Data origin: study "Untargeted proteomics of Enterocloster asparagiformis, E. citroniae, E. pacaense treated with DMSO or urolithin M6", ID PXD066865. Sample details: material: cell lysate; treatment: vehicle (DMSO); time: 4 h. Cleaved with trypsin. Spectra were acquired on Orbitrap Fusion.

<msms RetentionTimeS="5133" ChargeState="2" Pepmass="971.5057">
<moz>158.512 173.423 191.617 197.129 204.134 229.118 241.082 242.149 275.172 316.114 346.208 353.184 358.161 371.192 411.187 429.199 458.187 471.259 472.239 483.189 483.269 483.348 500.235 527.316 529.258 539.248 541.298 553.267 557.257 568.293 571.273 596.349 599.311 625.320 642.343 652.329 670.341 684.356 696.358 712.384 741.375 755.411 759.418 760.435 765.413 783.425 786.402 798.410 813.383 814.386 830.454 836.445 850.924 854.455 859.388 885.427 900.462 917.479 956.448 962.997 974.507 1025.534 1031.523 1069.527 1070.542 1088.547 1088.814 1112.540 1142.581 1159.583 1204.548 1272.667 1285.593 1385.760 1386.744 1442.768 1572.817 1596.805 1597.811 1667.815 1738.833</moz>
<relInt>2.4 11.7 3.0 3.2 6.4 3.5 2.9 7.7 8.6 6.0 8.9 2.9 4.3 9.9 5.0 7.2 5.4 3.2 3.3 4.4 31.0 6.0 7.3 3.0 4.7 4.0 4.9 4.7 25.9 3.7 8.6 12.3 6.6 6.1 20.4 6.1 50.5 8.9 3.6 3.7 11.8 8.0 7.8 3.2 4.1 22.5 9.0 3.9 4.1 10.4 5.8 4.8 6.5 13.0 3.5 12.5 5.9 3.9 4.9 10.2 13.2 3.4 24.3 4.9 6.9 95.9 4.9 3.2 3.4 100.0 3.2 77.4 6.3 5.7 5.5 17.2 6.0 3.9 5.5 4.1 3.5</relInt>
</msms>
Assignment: AAVEEGIIAGGGSAYIHAAGK (0.99)
Modified residues: none
Elemental formula: C85H136N24O28
Calculated monoisotopic mass: 1940.9956 Da
Matched intensity: 78%
Cleavages seen: 18 of 20
Taxon: [Clostridium] asparagiforme
Measured neutral mass: 1940.997 Da
Order taken from the database: G20-K21
Explained peaks:
204.13: y2 +GK
275.17: y3 +A
346.21: y4 +A
483.27: y5 +H
596.35: y6 +I
759.42: y7 +Y
830.45: y8 +A
917.48: y9 +S
974.51: y10 +G
1031.52: y11 +G
1088.55: y12 +G
1159.58: y13 +A
1272.67: y14 +I
1385.76: y15 +I
1442.77: y16 +G
786.40: y17++ +E
850.92: y18++ +E
900.46: y19++ +V
242.15: b3 +AAV
371.19: b4 +E
500.24: b5 +E
557.26: b6 +G
670.34: b7 +I
783.43: b8 +I
854.46: b9 +A
1025.53: b12 +GGG
1112.54: b13 +S
1596.81: b17
1667.82: b18 +A
1070.54: y12-H2O
1142.58: y13-NH3
353.18: b4-H2O
539.25: b6-H2O
652.33: b7-H2O
765.41: b8-H2O
836.45: b9-H2O
472.24: a5
529.26: a6
642.34: a7
963.00: parent-NH3++
229.12: internal VE
316.11: internal EEG
358.16: internal VEE
429.20: internal AVEE
1597.81: b17 13C